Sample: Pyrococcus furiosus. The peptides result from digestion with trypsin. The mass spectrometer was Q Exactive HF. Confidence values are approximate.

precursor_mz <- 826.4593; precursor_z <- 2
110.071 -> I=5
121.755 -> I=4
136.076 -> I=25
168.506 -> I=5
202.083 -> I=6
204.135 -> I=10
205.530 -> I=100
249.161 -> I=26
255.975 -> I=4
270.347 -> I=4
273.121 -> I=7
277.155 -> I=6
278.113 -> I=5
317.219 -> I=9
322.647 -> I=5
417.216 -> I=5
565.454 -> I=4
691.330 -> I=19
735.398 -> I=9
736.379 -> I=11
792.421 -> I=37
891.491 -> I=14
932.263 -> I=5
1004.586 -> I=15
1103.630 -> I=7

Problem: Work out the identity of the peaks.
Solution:
m/z 204.135: y2 +GK
m/z 317.219: y3 +L
m/z 735.398: y7
m/z 792.421: y8 +G
m/z 891.491: y9 +V
m/z 1004.586: y10 +L
m/z 1103.630: y11 +V
m/z 277.155: b2 +LY
m/z 249.161: a2
m/z 202.083: internal NS
m/z 273.121: internal NSA
m/z 278.113: internal YN
m/z 136.076: Y immonium

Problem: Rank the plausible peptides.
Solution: LYNSAVLVGPTGYLGK [99%]

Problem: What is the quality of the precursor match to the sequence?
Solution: The calculated m/z comes out at 826.4563, for an error of +3.6 ppm.

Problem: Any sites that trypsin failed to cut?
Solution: No, none.